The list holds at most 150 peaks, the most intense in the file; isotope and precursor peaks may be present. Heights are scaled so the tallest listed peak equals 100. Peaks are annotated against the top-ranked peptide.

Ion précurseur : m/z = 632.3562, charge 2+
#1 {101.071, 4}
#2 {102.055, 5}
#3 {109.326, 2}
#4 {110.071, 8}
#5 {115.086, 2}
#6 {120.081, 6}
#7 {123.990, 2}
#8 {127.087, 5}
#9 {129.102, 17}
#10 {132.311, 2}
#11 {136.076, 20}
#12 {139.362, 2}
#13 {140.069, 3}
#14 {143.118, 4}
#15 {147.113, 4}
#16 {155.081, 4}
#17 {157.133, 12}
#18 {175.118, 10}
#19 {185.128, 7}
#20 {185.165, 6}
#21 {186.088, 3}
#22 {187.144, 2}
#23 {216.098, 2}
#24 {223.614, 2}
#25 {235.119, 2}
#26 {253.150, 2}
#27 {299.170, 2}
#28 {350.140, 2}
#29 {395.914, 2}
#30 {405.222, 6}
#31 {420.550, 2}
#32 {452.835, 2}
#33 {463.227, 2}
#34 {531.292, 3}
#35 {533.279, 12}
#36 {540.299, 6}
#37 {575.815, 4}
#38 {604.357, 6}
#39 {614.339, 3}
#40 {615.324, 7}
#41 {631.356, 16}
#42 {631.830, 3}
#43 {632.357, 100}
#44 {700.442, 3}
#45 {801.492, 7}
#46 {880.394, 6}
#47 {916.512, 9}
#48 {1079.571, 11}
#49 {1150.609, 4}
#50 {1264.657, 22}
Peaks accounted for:
y1	147.11
y6	700.44
y7	801.49
y8	916.51
y9	1079.57
y9^2	540.30
y10	1150.61
y10^2	575.82
b2	185.13
b4	463.23
y1-18	129.10
y9-18^2	531.29
a2	157.13
p^2	632.36
Imm-Y	136.08
Sequence: LAYDTNGIIRK [very high, 99%]
Modified residues: none
Calculated monoisotopic mass: 1262.6983 Da
Precursor mass error: -0.3 ppm
Measured neutral mass: 1262.698 Da
Residues whose order the peaks leave open: N6-R10

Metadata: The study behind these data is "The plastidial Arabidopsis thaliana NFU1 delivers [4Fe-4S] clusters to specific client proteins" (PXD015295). Taxonomy: Arabidopsis thaliana. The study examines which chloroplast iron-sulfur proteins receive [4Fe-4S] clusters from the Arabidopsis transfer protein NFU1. The protease used was trypsin. Instrument used: Q Exactive. The software merged each recognised isotope cluster into one peak at charge 1.